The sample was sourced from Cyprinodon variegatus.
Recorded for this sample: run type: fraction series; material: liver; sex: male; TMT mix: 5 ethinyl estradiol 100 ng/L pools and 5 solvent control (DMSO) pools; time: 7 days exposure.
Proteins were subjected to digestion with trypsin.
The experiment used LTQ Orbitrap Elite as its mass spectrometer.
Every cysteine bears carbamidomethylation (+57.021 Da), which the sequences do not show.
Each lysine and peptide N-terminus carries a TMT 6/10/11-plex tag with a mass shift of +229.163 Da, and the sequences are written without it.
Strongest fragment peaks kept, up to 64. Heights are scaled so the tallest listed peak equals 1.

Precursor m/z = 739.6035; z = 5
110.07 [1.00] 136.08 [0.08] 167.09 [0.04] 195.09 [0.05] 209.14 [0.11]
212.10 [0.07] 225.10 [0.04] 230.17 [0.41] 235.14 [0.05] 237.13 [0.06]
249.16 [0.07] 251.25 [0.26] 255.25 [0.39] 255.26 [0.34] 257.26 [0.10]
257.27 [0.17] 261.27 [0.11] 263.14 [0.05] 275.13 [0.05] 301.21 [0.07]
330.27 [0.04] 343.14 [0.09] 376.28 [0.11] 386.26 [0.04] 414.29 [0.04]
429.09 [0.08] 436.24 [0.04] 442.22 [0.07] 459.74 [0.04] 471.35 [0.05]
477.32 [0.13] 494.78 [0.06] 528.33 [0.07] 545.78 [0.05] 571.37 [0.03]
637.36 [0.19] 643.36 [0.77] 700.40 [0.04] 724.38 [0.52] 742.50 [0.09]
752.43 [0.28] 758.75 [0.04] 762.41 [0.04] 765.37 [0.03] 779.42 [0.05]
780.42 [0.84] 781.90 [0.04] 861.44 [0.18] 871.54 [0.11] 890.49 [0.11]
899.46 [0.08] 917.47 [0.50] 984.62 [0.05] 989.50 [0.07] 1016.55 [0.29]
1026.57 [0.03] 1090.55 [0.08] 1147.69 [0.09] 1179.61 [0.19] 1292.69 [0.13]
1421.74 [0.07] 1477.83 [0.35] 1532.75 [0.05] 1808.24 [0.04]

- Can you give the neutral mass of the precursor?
  With 1.00728 as the proton mass, (m/z − 1.00728) × 5 = 3692.981 Da.

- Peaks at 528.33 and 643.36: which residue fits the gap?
  Difference 115.03, in line with aspartate (D) (residue mass 115.03).

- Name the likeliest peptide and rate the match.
  ALNDHHVYLEGTLLKPNMVTAGHSCTK, probability 0.99

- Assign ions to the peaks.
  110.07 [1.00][immonium H] 136.08 [0.08][immonium Y] 167.09 [0.04][int. GH-CO] 195.09 [0.05][int. GH] 209.14 [0.11][int. HV-CO]
212.10 [0.07][int. PN] 225.10 [0.04][int. HS] 230.17 [0.41][cleaved tag] 235.14 [0.05][int. VY-CO] 237.13 [0.06][int. HV]
249.16 [0.07][none] 251.25 [0.26][none] 255.25 [0.39][none] 255.26 [0.34][none] 257.26 [0.10][none]
257.27 [0.17][none] 261.27 [0.11][none] 263.14 [0.05][int. VY] 275.13 [0.05][int. HH] 301.21 [0.07][b1]
330.27 [0.04][none] 343.14 [0.09][int. PNM] 376.28 [0.11][y1] 386.26 [0.04][none] 414.29 [0.04][b2]
429.09 [0.08][none] 436.24 [0.04][none] 442.22 [0.07][int. PNMV] 459.74 [0.04][none] 471.35 [0.05][int. LK]
477.32 [0.13][y2] 494.78 [0.06][none] 528.33 [0.07][b3] 545.78 [0.05][y8(2+)] 571.37 [0.03][none]
637.36 [0.19][y3] 643.36 [0.77][b4] 700.40 [0.04][int. KPNM] 724.38 [0.52][y4] 742.50 [0.09][none]
752.43 [0.28][a5] 758.75 [0.04][none] 762.41 [0.04][b5-H2O] 765.37 [0.03][none] 779.42 [0.05][none]
780.42 [0.84][b5] 781.90 [0.04][b12-NH3(2+)] 861.44 [0.18][y5] 871.54 [0.11][none] 890.49 [0.11][none]
899.46 [0.08][b6-H2O] 917.47 [0.50][b6] 984.62 [0.05][none] 989.50 [0.07][y7] 1016.55 [0.29][b7]
1026.57 [0.03][none] 1090.55 [0.08][y8] 1147.69 [0.09][none] 1179.61 [0.19][b8] 1292.69 [0.13][b9]
1421.74 [0.07][b10] 1477.83 [0.35][none] 1532.75 [0.05][none] 1808.24 [0.04][none]